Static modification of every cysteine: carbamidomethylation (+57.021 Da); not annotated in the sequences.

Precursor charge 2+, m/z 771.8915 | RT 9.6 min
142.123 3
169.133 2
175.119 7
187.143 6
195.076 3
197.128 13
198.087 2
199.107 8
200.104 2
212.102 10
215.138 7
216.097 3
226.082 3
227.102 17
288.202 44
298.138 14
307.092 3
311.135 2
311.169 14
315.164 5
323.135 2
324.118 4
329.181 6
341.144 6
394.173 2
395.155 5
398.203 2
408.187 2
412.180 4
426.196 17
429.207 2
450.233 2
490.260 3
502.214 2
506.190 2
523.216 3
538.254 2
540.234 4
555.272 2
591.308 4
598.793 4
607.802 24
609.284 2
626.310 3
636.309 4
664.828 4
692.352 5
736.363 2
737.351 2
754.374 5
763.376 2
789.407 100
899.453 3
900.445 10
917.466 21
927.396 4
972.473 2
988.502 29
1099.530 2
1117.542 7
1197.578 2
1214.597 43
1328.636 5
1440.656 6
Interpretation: LTNPEAQPTTSDLR
Confidence: 99%
Also possible: nothing close
Mods: none
Molecular formula: C64H107N19O25
Monoisotopic mass: 1541.7686 Da
Precursor mass error: -0.1 ppm
Bond coverage: 11 of 13
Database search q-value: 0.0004
Fragment ions:
mz,ion
789.41,y7
288.20,y2
1214.60,y11
988.50,y9
607.80,y11²⁺
917.47,y8
227.10,PE internal
426.20,PEAQ internal
311.17,b3-H2O
298.14,PEA internal
197.13,b2-H2O
900.45,y8-NH3
212.10,NP internal
199.11,PT internal
175.12,y1
215.14,b2
1117.54,y10
341.14,NPE internal
329.18,b3
187.14,a2
1328.64,y12
754.37,b7
692.35,y6
412.18,NPEA internal
591.31,y5
598.79,y11-H2O²⁺
664.83,y12²⁺
626.31,b6
216.10,TN internal
490.26,y4
899.45,y8-H2O
323.14,NPE-H2O internal
200.10,AQ internal
398.20,AQPT internal
538.25,b5-NH3
198.09,TN-H2O internal
555.27,b5
1197.58,y11-NH3
737.35,b7-NH3
609.28,b6-NH3
736.36,b7-H2O
502.21,PTTSD internal
763.38,precursor-NH3²⁺
450.23,y8-H2O²⁺
1099.53,y10-H2O

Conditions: Organisms in this study: Dictyostelium discoideum and Salmonella enterica subsp. enterica serovar Typhimurium str. 14028S. Sample details: fraction: gel slice 3. The protein sample was treated with trypsin for digestion. Peptides were fragmented with HCD and the spectra were recorded on Q Exactive.